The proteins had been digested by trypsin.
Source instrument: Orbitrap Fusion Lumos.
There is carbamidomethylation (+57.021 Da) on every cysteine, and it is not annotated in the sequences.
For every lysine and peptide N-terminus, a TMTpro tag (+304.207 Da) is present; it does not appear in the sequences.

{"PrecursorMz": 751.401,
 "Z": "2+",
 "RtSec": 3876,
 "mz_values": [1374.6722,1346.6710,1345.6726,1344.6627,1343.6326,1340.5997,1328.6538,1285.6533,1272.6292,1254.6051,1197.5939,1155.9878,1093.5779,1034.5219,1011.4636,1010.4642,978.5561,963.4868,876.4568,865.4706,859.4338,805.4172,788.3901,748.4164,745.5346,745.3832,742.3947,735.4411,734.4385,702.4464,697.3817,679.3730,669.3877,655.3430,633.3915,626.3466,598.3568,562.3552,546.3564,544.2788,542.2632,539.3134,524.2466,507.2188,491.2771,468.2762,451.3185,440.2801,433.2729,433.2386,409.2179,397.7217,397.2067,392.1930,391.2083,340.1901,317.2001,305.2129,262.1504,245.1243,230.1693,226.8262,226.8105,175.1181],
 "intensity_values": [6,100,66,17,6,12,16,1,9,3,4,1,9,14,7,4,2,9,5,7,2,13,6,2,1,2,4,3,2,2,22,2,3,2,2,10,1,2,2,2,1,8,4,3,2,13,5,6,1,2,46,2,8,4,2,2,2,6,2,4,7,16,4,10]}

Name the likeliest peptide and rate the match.
YASAPALDFSR
Match probability: 99%

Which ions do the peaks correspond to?
409.2179: y3+
697.3817: b4+
1034.5219: y10+
468.2762: b1+
805.4172: y7+
626.3466: b3+
175.1181: y1+
963.4868: y9+
1093.5779: b8+
397.2067: internal-PALD
539.3134: b2+
865.4706: b6+
305.2129: whole tag
788.3901: y7-NH3+
440.2801: a1+
876.4568: y8+
742.3947: precursor-H2O++
392.1930: y3-NH3+
524.2466: y4+
245.1243: y2-NH3+
507.2188: y4-NH3+
669.3877: a4+
978.5561: b7+
262.1504: y2+
679.3730: b4-H2O+
391.2083: y3-H2O+
544.2788: internal-PALDF
859.4338: y8-NH3+

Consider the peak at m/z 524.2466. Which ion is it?
Peak at m/z 524.2466, assigned y4+: the last 4 residues (DFSR), charge 1+.

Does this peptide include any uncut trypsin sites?
Missed sites: 0.

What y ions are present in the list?
y1, y2, y3, y4, y7, y8, y9 and y10.

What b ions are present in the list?
b1, b2, b3, b4, b6, b7 and b8.